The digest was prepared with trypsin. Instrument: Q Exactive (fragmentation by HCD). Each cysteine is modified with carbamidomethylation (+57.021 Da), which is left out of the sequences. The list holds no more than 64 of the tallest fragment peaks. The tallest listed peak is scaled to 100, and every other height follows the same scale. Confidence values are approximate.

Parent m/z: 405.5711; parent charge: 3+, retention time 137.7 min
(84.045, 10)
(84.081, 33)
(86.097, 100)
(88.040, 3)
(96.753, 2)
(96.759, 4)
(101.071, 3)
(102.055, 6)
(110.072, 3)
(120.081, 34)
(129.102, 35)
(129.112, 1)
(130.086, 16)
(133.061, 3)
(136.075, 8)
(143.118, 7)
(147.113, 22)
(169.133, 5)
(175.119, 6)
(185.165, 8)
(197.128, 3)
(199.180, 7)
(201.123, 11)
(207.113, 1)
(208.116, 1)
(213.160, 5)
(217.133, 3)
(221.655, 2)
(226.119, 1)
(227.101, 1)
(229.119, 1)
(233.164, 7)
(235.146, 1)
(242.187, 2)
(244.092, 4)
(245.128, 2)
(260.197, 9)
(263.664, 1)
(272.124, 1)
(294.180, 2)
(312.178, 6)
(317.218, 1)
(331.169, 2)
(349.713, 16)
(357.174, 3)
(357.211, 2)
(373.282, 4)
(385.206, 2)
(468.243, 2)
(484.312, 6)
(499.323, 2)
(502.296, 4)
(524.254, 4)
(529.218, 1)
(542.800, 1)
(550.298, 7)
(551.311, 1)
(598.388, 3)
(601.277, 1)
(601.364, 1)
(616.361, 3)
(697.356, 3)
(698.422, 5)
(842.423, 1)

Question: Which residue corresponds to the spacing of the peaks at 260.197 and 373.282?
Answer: Taking the difference yields 113.085, in agreement with leucine or isoleucine (L/I), residue mass 113.084.

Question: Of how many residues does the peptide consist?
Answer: 10 residues.

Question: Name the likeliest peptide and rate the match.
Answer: IKDLEDQLLK
Match confidence: near certain
Not ruled out: -

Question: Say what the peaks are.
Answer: imm. L/I 86.10; y1-H2O 129.10; imm. K-NH3 84.08; y1 147.11; y1-NH3 130.09; imm. E-H2O 84.05; y2 260.20; imm. E 102.06; y4-NH3 484.31; y3 373.28; DQL internal 357.17; y5 616.36; imm. D 88.04; imm. Q 101.07; b3 357.21; b2 242.19; y9(2+) 551.31; y9-NH3(2+) 542.80; b7 842.42

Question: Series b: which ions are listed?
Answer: b2, b3 and b7.

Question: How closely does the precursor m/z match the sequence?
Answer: Calculation gives m/z 405.5712, hence an error of -0.3 ppm.

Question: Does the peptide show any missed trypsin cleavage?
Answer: The number of missed sites is 1: after K2.

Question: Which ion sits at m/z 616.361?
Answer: The identity of the m/z 616.361 peak is y5: the last 5 residues (DQLLK), charge 1+.